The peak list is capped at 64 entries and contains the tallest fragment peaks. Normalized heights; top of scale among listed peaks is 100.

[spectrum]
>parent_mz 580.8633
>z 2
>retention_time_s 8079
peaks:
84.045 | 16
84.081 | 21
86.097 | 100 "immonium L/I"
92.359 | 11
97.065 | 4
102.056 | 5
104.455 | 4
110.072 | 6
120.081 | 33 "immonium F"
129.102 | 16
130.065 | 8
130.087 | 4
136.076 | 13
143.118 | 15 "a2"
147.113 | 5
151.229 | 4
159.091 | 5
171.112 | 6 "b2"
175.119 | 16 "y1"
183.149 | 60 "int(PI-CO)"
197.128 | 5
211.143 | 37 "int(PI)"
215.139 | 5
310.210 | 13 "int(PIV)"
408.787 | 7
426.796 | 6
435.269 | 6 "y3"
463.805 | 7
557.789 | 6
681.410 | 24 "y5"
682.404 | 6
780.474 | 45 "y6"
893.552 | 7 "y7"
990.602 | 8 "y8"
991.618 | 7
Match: VAPIVVFLFR (very strong)
Calculated monoisotopic mass: 1159.7118 Da
Precursor mass error: +0.3 ppm
Backbone bonds with an ion: 6 of 9
Precursor neutral mass: 1159.712 Da
Stretches of unproven order: V1-A2, V6-F7, L8-F9

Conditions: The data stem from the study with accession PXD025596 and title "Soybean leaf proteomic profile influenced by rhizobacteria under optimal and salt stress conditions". Sample species: Glycine max. Conditions of this sample: material: leaf; setting: growth chamber, vermiculite; time: 28 days after planting. Protease used: trypsin. The instrument used was Q Exactive HF.